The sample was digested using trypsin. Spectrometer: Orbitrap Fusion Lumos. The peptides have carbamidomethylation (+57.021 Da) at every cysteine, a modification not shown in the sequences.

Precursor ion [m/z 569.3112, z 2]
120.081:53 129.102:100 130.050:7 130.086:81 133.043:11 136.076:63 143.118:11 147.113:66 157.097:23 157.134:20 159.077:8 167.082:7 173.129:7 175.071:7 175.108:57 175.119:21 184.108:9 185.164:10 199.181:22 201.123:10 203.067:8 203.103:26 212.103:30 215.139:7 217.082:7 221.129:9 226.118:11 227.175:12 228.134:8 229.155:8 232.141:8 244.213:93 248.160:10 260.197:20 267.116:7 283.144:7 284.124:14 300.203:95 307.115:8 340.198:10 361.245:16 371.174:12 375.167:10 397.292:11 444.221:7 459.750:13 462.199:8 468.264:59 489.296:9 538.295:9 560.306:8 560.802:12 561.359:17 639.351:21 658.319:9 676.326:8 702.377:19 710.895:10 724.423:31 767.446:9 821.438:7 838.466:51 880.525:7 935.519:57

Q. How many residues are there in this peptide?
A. Length: 10 residues.

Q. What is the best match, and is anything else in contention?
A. TTPNYSITLK
Match confidence: 99%

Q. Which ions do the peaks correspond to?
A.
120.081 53 none
129.102 100 y1-H2O
130.050 7 none
130.086 81 y1-NH3
133.043 11 none
136.076 63 imm(Y)
143.118 11 none
147.113 66 y1
157.097 23 none
157.134 20 none
159.077 8 none
167.082 7 none
173.129 7 int(SI-CO)
175.071 7 none
175.108 57 a2
175.119 21 none
184.108 9 int(PN-CO)
185.164 10 none
199.181 22 none
201.123 10 int(SI)
203.067 8 none
203.103 26 b2
212.103 30 int(PN)
215.139 7 int(IT)
217.082 7 none
221.129 9 none
226.118 11 none
227.175 12 none
228.134 8 none
229.155 8 none
232.141 8 none
244.213 93 none
248.160 10 none
260.197 20 y2
267.116 7 none
283.144 7 none
284.124 14 none
300.203 95 none
307.115 8 none
340.198 10 none
361.245 16 y3
371.174 12 none
375.167 10 int(PNY)
397.292 11 none
444.221 7 none
459.750 13 y8-NH3++
462.199 8 int(PNYS)
468.264 59 y8++
489.296 9 none
538.295 9 none
560.306 8 precursor-H2O++
560.802 12 precursor-NH3++
561.359 17 y5
639.351 21 none
658.319 9 none
676.326 8 int(PNYSIT)
702.377 19 none
710.895 10 none
724.423 31 y6
767.446 9 none
821.438 7 y7-NH3
838.466 51 y7
880.525 7 none
935.519 57 y8

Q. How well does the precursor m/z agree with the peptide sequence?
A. The deviation from the calculated m/z of 569.3111 is +0.1 ppm.